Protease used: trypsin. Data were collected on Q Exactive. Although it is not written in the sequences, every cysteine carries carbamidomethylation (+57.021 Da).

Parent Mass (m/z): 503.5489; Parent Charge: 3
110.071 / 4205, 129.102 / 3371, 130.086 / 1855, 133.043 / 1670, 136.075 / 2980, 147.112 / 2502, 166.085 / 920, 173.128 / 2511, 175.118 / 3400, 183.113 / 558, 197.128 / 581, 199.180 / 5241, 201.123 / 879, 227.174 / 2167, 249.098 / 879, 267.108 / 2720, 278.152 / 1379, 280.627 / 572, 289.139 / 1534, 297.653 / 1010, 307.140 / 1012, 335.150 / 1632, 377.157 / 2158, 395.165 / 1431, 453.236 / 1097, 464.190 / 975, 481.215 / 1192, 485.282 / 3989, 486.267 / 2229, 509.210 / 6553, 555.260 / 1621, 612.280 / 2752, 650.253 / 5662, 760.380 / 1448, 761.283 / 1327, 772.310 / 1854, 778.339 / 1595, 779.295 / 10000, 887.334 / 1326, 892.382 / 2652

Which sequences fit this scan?
HEQNIDCGGGYMK
Match confidence: 99%
Other candidates: n/a

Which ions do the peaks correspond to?
509.210 = b4 | 110.071 = imm(H) | 129.102 = y1-18 | 136.075 = imm(Y) | 612.280 = y6 | 267.108 = b2 | 147.112 = y1 | 377.157 = b3-18 | 130.086 = y1-17 | 772.310 = y7 | 133.043 = imm(C(cam)) | 555.260 = y5 | 395.165 = b3 | 278.152 = y2 | 887.334 = y8 | 481.215 = y4-17 | 249.098 = b2-18

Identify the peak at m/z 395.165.
mz=395.165; ion=b3; description=the first 3 residues (HEQ), charge 1+

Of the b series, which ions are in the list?
b2, b3 and b4.

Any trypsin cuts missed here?
Count: 0.

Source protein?
Calreticulin (MEDL_18512, A0A8S3R7D4), residues 99 to 111; the same sequence is also encoded elsewhere (other genes: 1).